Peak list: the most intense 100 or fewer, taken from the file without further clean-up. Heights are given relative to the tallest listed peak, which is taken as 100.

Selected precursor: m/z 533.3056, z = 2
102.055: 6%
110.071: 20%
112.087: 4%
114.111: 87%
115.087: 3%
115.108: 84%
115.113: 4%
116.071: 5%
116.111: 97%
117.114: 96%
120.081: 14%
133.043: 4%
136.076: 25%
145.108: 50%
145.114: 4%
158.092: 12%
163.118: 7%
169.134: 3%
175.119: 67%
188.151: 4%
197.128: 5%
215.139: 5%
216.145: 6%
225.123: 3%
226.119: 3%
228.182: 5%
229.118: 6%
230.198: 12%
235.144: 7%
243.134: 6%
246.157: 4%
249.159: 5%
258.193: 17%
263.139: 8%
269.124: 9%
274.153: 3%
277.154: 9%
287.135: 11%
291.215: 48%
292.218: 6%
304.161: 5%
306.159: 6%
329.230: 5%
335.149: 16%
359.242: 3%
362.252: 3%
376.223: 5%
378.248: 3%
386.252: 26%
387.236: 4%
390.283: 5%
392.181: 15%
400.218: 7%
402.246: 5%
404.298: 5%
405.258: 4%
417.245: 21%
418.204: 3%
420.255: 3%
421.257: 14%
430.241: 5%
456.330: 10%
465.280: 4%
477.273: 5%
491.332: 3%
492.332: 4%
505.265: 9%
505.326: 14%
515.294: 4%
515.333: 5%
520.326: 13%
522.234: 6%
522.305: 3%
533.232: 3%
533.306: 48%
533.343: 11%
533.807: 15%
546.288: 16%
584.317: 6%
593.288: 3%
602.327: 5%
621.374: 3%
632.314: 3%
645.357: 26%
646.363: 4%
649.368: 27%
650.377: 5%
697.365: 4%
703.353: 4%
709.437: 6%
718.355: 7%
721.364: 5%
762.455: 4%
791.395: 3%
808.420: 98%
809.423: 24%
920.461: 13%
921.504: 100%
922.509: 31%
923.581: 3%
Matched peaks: 102.055: imm E | 112.087: imm R-NH3 | 114.111: tag reporter | 115.108: tag reporter | 115.113: tag reporter | 116.111: tag reporter | 117.114: tag reporter | 136.076: imm Y | 145.108: intact tag | 158.092: y1-NH3 | 175.119: y1 | 230.198: a1 | 258.193: b1 | 287.135: y2-NH3 | 304.161: y2 | 392.181: int YVE | 400.218: y3-NH3 | 417.245: y3 | 421.257: b2 | 492.332: a3 | 505.265: int YVEI | 520.326: b3 | 533.306: p(2+) | 533.807: p(2+)+i | 546.288: y4 | 621.374: a4 | 645.357: y5 | 646.363: y5+i | 649.368: b4 | 650.377: b4+i | 762.455: b5 | 791.395: y6-NH3 | 808.420: y6 | 809.423: y6+i
Candidates:
#1 (itraq4)-IYVEIER	high
Modifications: an iTRAQ 4-plex tag on the N-terminus
Elemental formula: C46[13C]3H80N11[15N]O14
Calculated monoisotopic mass: 1064.5988 Da
Cleavages seen: 6 of 6
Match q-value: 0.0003
Protein: 26S proteasome non-ATPase regulatory subunit 12 (Psmd12, Q9D8W5)
Location: 136-142
Order not fixed by the main ion series: none

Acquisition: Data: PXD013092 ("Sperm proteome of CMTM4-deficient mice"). Organism: Mus musculus. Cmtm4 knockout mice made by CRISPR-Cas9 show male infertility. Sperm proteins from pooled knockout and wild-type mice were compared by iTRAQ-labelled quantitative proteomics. The sample: material: sperm; itraq mix: Cmtm4 knockout and wild type. The protease here was trypsin. Tandem mass spectra were obtained on Q Exactive.